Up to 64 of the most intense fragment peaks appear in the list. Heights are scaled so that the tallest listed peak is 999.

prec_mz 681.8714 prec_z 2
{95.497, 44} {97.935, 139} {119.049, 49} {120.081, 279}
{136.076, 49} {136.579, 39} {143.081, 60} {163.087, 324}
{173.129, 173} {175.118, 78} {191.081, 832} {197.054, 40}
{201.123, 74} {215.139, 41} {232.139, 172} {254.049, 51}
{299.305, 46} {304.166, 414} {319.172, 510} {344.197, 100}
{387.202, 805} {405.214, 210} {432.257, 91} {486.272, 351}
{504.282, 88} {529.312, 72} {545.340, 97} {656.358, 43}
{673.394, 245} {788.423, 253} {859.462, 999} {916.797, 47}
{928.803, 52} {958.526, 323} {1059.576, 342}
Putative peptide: [+43.0058]-FLTVADQLLSGR (prob. 0.90)
Modifications: carbamylation on the N-terminus; Calculated monoisotopic mass: 1361.7303 Da; Error: -1.5 ppm; Matched intensity: 89%; Backbone bonds with an ion: 11 of 11; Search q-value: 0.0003; Neutral mass: 1361.728 Da; Order taken from the database: none
Peak identities: {"120.081": "Imm-F", "163.087": "a1", "173.129": "TV-CO internal", "175.118": "y1", "191.081": "b1", "201.123": "TV internal", "215.139": "LT internal", "232.139": "y2", "304.166": "b2", "319.172": "y3", "387.202": "b3-H2O", "405.214": "b3", "432.257": "y4", "486.272": "b4-H2O", "504.282": "b4", "545.340": "y5", "673.394": "y6", "788.423": "y7", "859.462": "y8", "958.526": "y9", "1059.576": "y10"}

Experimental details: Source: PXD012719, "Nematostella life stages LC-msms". The biological material was derived from Nematostella vectensis. Digested with trypsin. Acquisition: HCD on Q Exactive.